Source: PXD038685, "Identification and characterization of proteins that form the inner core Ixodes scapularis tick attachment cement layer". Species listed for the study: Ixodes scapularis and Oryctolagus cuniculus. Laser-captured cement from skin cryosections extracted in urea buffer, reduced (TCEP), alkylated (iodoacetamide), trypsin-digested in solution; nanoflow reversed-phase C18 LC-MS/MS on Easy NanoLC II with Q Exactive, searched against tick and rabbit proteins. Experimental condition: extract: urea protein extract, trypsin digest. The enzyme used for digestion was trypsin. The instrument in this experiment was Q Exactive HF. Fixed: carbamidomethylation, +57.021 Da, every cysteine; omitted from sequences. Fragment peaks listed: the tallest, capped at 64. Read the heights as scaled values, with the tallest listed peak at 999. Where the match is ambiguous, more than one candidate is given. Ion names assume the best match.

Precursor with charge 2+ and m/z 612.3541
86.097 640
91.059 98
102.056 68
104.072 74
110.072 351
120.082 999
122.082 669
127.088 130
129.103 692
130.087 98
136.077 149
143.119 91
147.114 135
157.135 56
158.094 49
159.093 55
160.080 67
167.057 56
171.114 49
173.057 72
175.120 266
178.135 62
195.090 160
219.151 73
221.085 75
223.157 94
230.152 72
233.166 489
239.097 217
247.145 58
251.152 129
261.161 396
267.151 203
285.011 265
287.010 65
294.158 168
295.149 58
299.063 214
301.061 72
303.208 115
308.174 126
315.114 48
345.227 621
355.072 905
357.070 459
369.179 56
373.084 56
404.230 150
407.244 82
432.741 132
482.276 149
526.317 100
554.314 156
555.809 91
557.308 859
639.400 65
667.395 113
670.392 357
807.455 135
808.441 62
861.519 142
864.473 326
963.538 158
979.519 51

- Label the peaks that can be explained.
  175.120 y1 +R | 345.227 y3 +GL | 557.308 y5 +PD | 670.392 y6 +L | 807.455 y7 +H | 404.230 y7 2+ | 864.473 y8 +G | 432.741 y8 2+ | 963.538 y9 +V | 482.276 y9 2+ | 555.809 y10 2+ +F | 261.161 b2 +LF | 554.314 b5 +VGH | 667.395 b6 +L | 158.094 y1-NH3 | 233.166 a2 | 526.317 a5 | 639.400 a6 | 143.119 internal GL-CO | 171.114 internal GL | 173.057 internal DG | 195.090 internal GH | 219.151 internal FV-CO | 223.157 internal HL-CO | 247.145 internal FV | 251.152 internal HL | 294.158 internal VGH | 308.174 internal GHL | 407.244 internal VGHL | 86.097 imm L/I | 110.072 imm H | 120.082 imm F

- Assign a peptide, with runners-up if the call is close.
  LFVGHLPDGLR
Confidence: very high
Competing matches: none